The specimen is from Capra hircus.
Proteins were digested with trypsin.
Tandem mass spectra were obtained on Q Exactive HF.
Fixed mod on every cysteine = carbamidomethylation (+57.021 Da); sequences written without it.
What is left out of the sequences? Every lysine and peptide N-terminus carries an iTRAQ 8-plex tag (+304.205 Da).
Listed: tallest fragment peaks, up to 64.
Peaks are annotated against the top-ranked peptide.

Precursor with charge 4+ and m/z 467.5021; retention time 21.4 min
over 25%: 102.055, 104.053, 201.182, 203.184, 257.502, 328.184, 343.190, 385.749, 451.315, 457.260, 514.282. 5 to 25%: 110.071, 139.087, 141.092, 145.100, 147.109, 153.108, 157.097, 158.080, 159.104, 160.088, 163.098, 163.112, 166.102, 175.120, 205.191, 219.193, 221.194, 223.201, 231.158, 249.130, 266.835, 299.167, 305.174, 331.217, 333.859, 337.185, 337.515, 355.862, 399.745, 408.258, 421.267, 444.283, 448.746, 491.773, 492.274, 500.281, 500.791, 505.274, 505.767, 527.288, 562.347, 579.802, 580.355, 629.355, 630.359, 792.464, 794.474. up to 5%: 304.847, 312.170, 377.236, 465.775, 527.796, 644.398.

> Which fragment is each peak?
y1 +K (451.315); y2 +E (580.355); b1++ +R (231.158); b3++ +LS (331.217); b4++ +H (399.745); b4+++ (266.835); b5++ +D (457.260); b5+++ (305.174); b6++ +N (514.282); b6+++ (343.190); b7++ +M (579.802); y2-H2O (562.347); b3-NH3 (644.398); b5-NH3++ (448.746); b6-H2O++ (505.274); b6-NH3++ (505.767); imm. E (102.055); imm. M (104.053); imm. H (110.071)

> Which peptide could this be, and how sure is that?
RLSHDNMEEK (99%)

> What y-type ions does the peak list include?
y1 and y2.

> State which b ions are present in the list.
b1, b3, b4, b5, b6 and b7.